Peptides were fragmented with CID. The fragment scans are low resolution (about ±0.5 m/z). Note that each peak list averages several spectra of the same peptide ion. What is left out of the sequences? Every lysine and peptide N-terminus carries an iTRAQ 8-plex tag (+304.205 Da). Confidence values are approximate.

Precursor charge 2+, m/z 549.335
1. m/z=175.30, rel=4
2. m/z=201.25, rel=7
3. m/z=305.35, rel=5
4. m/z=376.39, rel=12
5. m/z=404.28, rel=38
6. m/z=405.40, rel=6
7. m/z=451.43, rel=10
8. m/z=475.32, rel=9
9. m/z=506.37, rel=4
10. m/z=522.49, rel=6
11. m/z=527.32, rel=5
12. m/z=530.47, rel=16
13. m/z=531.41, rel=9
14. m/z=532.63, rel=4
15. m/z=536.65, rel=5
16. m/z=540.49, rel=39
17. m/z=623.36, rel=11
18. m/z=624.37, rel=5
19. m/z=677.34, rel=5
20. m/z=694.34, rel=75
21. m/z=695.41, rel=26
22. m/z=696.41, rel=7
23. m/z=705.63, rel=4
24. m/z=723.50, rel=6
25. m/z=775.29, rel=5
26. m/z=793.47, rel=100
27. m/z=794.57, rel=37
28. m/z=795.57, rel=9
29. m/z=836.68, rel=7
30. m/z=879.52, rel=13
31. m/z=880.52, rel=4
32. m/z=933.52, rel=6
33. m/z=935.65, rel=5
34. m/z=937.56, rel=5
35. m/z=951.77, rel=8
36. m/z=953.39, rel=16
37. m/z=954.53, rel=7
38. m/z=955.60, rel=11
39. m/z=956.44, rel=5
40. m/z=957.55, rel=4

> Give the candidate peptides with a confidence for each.
VATFLSR (confidence 0.99)

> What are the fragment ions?
a1 = 376.39 | b1 = 404.28 | b1+i = 405.40 | b2 = 475.32 | prec-18^2 = 540.49 | y5 = 623.36 | y5+i = 624.37 | y6-17 = 677.34 | y6 = 694.34 | y6+i = 695.41 | b4 = 723.50

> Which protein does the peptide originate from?
UTP--glucose-1-phosphate uridylyltransferase 2 (UGP2, Q9M9P3), residues 403 to 409.

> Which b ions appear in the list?
b1, b2 and b4.

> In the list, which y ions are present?
y5 and y6.